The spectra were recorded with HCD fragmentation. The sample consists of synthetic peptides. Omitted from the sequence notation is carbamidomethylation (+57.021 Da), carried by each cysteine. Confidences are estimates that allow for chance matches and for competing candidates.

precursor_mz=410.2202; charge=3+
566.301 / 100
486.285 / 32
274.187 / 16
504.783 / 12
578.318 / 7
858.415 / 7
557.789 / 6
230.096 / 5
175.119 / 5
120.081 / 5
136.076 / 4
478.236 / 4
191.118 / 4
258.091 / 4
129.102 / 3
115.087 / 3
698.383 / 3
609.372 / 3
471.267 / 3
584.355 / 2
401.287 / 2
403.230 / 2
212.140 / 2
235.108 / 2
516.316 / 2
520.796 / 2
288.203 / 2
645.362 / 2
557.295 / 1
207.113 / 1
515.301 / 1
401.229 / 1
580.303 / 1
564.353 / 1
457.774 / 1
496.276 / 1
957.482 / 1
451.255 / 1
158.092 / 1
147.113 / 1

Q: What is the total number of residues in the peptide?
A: 10 amino acid residues.

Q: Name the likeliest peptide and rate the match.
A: {"PCGLRELEVR": "99%"}

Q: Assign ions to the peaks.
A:
158.092: y1-NH3
175.119: y1
230.096: a2
258.091: b2
274.187: y2
401.229: y6^2+
403.230: y3
457.774: y7^2+
478.236: b8^2+
486.285: y8^2+
516.316: y4
557.295: y9-H2O^2+
557.789: y9-NH3^2+
566.301: y9^2+
645.362: y5

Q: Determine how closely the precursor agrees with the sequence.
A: The error is -0.5 ppm, given a calculated m/z of 410.2204.

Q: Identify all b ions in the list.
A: b2 and b8.